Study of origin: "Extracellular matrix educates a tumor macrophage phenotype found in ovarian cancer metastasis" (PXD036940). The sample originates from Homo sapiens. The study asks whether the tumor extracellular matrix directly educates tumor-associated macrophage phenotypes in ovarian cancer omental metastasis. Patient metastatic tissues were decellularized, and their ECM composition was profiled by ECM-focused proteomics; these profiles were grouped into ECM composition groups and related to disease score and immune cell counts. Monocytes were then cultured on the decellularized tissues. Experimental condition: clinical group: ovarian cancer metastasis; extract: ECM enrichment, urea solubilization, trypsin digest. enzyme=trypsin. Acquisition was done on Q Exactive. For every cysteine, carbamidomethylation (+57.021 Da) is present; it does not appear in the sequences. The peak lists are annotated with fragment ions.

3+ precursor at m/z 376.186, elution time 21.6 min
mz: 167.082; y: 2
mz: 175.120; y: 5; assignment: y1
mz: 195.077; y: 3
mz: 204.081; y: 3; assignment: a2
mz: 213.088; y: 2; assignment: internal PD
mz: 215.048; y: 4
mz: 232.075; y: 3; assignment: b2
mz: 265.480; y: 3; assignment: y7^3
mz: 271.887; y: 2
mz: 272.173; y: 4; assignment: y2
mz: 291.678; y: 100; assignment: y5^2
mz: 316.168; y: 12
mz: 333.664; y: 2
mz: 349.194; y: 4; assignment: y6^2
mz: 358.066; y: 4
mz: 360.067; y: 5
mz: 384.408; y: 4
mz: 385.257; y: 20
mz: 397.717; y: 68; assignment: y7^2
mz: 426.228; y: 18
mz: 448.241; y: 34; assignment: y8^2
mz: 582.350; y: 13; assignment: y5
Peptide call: ACTPDGPRPR
Match confidence: 99%
Elemental formula: C45H75N17O15S
Theoretical neutral mass: 1125.5349 Da
Source protein: von Willebrand factor A domain-containing protein 1 (VWA1, Q6PCB0)
Residues: 419-428
Protein's organism: Homo sapiens
Precursor neutral mass: 1125.536 Da
Residues whose order the peaks leave open: A1-C2, G6-R8